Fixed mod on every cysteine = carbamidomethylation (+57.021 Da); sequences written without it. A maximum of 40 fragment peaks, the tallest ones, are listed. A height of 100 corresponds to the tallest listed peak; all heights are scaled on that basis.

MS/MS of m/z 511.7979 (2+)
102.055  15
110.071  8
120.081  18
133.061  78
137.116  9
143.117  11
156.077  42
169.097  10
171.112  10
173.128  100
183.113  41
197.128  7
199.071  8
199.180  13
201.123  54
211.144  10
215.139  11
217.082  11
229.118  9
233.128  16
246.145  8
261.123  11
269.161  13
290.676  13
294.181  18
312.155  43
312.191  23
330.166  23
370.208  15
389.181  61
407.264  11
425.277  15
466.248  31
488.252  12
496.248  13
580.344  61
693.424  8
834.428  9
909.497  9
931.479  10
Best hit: LSEIPLTLH
Conf.: near certain
Other candidates: none close
Modifications: none; Theoretical neutral mass: 1021.5808 Da; Matched intensity: 62%; Bonds covered: 7 of 8; Protein: Tyrosine-protein kinase BAZ1B (BAZ1B, Q9UIG0); Protein positions: 678-686; Precursor neutral mass: 1021.581 Da
Explained peaks:
102.06 → immonium E
110.07 → immonium H
156.08 → y1
173.13 → a2
183.11 → b2-H2O
197.13 → internal LT-H2O
199.07 → internal SE-H2O
201.12 → b2
211.14 → internal IP
215.14 → internal LT
217.08 → internal SE
269.16 → y2
290.68 → y5++
294.18 → internal PLT-H2O
312.16 → b3-H2O
312.19 → internal PLT
330.17 → b3
370.21 → y3
425.28 → internal IPLT
580.34 → y5
693.42 → y6
909.50 → y8

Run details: Sample source (organism): Homo sapiens. Conditions of this sample: material: formalin-fixed paraffin-embedded tumor tissue; clinical group: diffuse large B-cell lymphoma; mixed: patient tumor and super-SILAC cell line standard; extract: tryptic peptides, strong anion exchange fractionation. Ion dissociation was performed by HCD.